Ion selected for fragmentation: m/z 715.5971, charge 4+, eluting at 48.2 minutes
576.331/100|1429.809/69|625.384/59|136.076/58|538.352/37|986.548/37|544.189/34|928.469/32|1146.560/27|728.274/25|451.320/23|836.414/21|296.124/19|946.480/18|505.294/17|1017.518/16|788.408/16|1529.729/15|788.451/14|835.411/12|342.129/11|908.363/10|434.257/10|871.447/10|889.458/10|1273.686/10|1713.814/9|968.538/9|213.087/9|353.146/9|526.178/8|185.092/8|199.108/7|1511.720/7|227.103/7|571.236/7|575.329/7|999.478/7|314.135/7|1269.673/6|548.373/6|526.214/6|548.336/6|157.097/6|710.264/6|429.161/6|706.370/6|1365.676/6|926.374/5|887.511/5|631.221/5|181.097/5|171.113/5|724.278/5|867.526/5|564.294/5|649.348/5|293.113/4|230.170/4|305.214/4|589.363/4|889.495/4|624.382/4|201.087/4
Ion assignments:
mz,ion
576.331,b3
625.384,y3
136.076,imm. Y
538.352,y2
986.548,y6
544.189,int. PEDSD
928.469,b7-H2O
1146.560,b9
451.320,y1
296.124,int. PDT-H2O
946.480,b7
505.294,b2
1017.518,b8
788.408,b5
1529.729,y11
788.451,y4
342.129,int. PED
434.257,b1
871.447,b6-H2O
889.458,b6
1713.814,y13
968.538,y6-H2O
213.087,int. PD
185.092,int. PS
199.108,int. PT
1511.720,y11-H2O
227.103,int. EP
571.236,int. PDTGAE
314.135,int. PDT
526.214,int. PSPED
548.336,a3
157.097,int. PS-CO
429.161,int. SPED
181.097,int. PT-H2O
171.113,int. PT-CO
305.214,intact tag
889.495,y5
201.087,int. AE
ID: (tmtpro)-EAAPDTGAEPSPEDSDPTYSSK(tmtpro) - secure, 99%
Modifications: a TMTpro tag on the N-terminus and a TMTpro tag on K22 | Formula: C109[13C]14H189N25[15N]4O48 | Precursor mass error: +0.1 ppm | Backbone bonds with an ion: 15 of 21 | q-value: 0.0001 | Protein: Cell cycle and apoptosis regulator 2 (Ccar2, F1LM55) | Protein positions: 288-309 | Organism: Rattus norvegicus | Observed mass: 2858.359 Da | Order not fixed by the main ion series: P4-D5, P10-S11, P12-D16

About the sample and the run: Sample: Rattus norvegicus. Peptides were produced with trypsin as the protease. Note that the instrument was Q Exactive HF.